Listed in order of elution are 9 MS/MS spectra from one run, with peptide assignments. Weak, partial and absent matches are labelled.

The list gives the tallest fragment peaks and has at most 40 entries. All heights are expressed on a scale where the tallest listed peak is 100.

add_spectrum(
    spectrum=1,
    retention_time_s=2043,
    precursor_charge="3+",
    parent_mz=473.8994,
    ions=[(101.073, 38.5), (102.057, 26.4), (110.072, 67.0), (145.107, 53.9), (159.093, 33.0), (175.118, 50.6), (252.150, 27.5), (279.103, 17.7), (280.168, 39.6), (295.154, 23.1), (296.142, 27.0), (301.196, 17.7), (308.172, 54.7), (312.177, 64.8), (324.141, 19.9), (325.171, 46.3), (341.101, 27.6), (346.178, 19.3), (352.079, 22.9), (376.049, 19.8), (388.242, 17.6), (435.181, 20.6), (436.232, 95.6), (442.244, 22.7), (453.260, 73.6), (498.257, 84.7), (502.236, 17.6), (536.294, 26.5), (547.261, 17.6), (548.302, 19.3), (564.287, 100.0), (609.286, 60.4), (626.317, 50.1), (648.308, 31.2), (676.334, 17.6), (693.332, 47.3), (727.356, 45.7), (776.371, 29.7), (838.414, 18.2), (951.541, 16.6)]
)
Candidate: (itraq4)-YQQETQWHR (high)
Ion assignments: immonium H (110.072), immonium W (159.093), y1 (175.118), y2-NH3 (295.154), b1 (308.172), y2 (312.177), b2 (436.232), y3 (498.257), a3 (536.294), b3-NH3 (547.261), b3 (564.287), y4-NH3 (609.286), y4 (626.317), b4 (693.332), y5 (727.356), b5-H2O (776.371)

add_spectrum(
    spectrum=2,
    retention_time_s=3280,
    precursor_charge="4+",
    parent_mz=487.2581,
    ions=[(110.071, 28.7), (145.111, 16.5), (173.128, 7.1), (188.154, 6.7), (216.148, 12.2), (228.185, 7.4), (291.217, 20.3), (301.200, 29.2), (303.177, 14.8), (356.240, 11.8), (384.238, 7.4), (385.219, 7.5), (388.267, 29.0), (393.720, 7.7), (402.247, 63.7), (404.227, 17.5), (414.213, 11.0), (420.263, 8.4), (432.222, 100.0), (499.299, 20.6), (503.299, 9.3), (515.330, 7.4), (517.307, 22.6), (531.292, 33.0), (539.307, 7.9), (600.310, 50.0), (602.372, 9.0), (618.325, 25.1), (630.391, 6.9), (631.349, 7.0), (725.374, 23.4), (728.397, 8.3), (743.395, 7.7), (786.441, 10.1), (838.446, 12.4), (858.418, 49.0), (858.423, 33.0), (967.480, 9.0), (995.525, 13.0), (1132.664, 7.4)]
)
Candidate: (itraq4)-DRVGGNDHLLGELNHR (fairly high)
Ion assignments: immonium H (110.071), whole tag (145.111), y4 (539.307), y6 (725.374), b6 (743.395), y7 (838.446), b7 (858.418)

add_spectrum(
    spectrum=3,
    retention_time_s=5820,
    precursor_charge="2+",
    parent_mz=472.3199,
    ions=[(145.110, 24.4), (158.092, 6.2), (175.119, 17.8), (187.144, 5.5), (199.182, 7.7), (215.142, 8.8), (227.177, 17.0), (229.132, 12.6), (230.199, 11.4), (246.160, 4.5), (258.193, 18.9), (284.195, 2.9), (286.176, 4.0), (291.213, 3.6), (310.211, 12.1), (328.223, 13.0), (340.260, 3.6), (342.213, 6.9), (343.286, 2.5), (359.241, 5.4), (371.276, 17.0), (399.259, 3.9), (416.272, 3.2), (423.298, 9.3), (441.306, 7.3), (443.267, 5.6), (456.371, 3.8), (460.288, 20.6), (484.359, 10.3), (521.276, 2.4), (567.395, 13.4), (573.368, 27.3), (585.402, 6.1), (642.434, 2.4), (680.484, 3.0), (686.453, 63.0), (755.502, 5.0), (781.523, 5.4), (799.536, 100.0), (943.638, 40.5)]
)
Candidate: (itraq4)-LLITLAR (high)
Ion assignments: whole tag (145.110), y1-NH3 (158.092), y1 (175.119), internal-LI (227.177), y2-NH3 (229.132), a1 (230.199), y2 (246.160), b1 (258.193), internal-TLA (286.176), internal-LIT-H2O (310.211), internal-LIT (328.223), y3-NH3 (342.213), a2 (343.286), y3 (359.241), b2 (371.276), internal-ITLA (399.259), internal-LITL (441.306), y4-NH3 (443.267), a3 (456.371), y4 (460.288), b3 (484.359), b4-H2O (567.395), y5 (573.368), b4 (585.402), b5-H2O (680.484), y6 (686.453), p (943.638)

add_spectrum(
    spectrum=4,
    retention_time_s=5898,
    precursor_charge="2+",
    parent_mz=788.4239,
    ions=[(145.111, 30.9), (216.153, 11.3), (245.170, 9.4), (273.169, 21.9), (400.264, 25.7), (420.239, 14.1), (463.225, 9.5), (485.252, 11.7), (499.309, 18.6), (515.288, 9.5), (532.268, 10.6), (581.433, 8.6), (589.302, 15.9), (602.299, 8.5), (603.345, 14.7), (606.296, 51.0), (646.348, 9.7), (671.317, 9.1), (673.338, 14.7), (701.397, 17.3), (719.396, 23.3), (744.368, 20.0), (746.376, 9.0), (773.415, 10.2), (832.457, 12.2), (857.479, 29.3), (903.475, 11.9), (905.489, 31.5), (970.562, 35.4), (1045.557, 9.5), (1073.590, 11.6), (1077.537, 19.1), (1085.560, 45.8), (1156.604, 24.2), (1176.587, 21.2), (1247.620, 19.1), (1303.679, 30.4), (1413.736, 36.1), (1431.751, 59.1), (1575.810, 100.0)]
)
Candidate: (itraq4)-QFADILAAANQNR (high)
Ion assignments: a1 (245.170), b1 (273.169), b2 (420.239), y5 (602.299), b4 (606.296), y6 (673.338), b5 (719.396), y7 (744.368), b6 (832.457), y9 (970.562), y10 (1085.560), y11 (1156.604), y12 (1303.679)

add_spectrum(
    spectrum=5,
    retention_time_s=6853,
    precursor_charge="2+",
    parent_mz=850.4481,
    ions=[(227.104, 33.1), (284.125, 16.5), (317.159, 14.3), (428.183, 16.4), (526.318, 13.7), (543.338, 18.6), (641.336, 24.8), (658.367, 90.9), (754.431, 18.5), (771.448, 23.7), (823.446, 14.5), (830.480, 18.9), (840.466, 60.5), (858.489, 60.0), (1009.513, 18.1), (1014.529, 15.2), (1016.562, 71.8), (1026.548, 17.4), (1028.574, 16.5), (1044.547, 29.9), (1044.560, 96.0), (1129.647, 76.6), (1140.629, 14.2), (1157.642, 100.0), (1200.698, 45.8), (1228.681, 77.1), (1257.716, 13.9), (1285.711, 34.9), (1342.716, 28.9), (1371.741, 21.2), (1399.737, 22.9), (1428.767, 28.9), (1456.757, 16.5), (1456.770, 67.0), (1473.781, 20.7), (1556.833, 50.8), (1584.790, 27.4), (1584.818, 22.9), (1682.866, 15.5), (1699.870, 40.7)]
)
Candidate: (itraq4)-RLEDLSWLAGGGGQP (high)
Ion assignments: y2-NH3 (227.104), y3-NH3 (284.125), b3-NH3 (526.318), b3 (543.338), b4-NH3 (641.336), b4 (658.367), b5-NH3 (754.431), b5 (771.448), a6 (830.480), b6-H2O (840.466), b6 (858.489), a7 (1016.562), b7-H2O (1026.548), b7 (1044.560), a8 (1129.647), b8-NH3 (1140.629), b8 (1157.642), b9 (1228.681), a10 (1257.716), b10 (1285.711), b11 (1342.716), b12 (1399.737), a13 (1428.767), b13 (1456.770), a14 (1556.833), b14 (1584.818)

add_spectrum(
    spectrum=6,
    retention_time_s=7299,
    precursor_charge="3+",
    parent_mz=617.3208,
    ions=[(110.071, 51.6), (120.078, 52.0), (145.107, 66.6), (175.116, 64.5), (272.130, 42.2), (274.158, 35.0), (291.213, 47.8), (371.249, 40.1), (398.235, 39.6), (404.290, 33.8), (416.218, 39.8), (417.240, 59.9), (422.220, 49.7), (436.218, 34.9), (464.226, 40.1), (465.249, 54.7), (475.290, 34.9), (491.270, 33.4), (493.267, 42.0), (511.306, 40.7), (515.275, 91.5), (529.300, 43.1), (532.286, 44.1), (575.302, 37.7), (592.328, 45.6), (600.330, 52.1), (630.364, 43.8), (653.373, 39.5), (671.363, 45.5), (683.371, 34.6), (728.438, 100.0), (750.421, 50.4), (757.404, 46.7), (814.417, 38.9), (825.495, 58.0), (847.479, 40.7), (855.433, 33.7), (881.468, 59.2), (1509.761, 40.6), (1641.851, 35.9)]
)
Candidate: (itraq4)-MGM(ox)ILDMPLRDIER (very low); alternatively (itraq4)-M(ox)GMILDMPLRDIER (very low)
Localization is not certain.
Ion assignments, taking the likeliest candidate: y1 (175.116), y3 (417.240), y8²⁺ (515.275), b6-CH4SO (757.404), y7-NH3 (881.468)

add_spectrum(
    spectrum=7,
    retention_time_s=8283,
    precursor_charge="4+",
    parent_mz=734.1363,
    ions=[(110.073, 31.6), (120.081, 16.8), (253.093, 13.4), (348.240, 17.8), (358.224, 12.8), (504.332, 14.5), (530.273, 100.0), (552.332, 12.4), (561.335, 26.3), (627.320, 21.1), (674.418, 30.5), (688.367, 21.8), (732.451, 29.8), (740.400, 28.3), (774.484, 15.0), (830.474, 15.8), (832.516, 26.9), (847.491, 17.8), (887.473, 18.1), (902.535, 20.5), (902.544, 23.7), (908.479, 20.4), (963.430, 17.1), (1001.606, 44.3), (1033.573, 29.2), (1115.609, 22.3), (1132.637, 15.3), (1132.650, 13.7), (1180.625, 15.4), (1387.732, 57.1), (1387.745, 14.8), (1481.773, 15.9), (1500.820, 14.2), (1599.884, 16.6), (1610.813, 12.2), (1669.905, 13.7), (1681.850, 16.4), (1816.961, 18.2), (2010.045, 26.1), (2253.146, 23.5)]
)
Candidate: (itraq4)-GVGGDPIFIDHAEGPFFWDVEGK(itraq4)R (high)
Ion assignments: immonium H (110.073), immonium F (120.081), internal-DH (253.093), b3 (358.224), y3 (504.332), b5 (530.273), b6 (627.320), y5 (732.451), b7 (740.400), y6 (847.491), b8 (887.473), y7 (1033.573), y8 (1180.625), y11 (1481.773), y12 (1610.813), y13 (1681.850)
Probably mixed in: (itraq4)-K(itraq4)RGPGQMTGADIVSEHGIEVANPEQVIATLTR, charge 5, m/z 733.40; its peaks: y5 (561.335), y6 (674.418), b11 (1387.745), b12 (1500.820), b13 (1599.884), b17 (2010.045)

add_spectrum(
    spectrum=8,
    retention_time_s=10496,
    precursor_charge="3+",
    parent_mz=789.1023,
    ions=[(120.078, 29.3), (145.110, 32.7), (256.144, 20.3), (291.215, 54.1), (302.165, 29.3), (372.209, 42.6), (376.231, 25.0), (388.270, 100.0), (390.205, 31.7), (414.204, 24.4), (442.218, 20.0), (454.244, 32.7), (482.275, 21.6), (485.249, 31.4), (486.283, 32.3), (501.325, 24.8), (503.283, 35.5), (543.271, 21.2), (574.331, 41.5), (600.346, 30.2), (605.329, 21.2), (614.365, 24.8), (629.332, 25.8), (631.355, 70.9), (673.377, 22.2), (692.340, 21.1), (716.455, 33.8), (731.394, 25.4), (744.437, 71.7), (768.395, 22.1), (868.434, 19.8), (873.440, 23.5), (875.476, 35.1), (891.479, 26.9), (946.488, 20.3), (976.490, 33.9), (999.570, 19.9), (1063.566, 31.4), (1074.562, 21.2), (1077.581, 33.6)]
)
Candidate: (itraq4)-ASSIAGLMITTEAMITELPK(itraq4) (fairly high)
Ion assignments: whole tag (145.110), y1 (291.215), y2 (388.270), b5 (574.331), b6 (631.355), b7 (744.437), b8 (875.476)

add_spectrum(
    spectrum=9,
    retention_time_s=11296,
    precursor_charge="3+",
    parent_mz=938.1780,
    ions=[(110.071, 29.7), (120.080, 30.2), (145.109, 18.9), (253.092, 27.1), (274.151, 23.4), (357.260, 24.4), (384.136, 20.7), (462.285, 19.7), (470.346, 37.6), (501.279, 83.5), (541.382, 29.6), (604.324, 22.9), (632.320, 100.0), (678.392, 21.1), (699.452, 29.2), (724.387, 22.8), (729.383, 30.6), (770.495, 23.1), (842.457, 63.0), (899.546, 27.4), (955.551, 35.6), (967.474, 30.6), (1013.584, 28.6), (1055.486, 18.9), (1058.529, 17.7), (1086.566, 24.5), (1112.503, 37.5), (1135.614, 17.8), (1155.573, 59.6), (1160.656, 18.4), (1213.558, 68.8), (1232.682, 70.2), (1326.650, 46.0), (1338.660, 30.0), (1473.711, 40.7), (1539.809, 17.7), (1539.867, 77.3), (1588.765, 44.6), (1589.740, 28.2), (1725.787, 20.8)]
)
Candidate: (itraq4)-LVLATGAENFIPPIPGTGLEGVFSIR (fairly high)
Ion assignments: immonium F (120.080), whole tag (145.109), b2 (357.260), b3 (470.346), b4 (541.382), y6 (678.392), b6 (699.452), b7 (770.495), b8 (899.546), b9 (1013.584), y11 (1135.614), b10 (1160.656), y12 (1232.682), y15 (1539.867)
Probably mixed in: (itraq4)-ELNMPIIMHDFLTGGFC(mmts)ANTGLAR, charge 3, m/z 937.80; its peaks: b3 (501.279), b4 (632.320), b6 (842.457), b7 (955.551), y10 (1055.486), y11 (1112.503), y12 (1213.558), y14 (1473.711), y16 (1725.787)

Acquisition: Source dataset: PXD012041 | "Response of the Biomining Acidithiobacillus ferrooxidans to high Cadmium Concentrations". organism=Acidithiobacillus ferrooxidans ATCC 53993. Sample conditions: strain: ATCC 53993; material: cells; itraq mix: control (114), adapted to 100 mM CdSO4 (115), 60 min shock in 75 mM CdSO4 (116). Cleavage enzyme: trypsin. MS/MS acquired on TripleTOF 5600.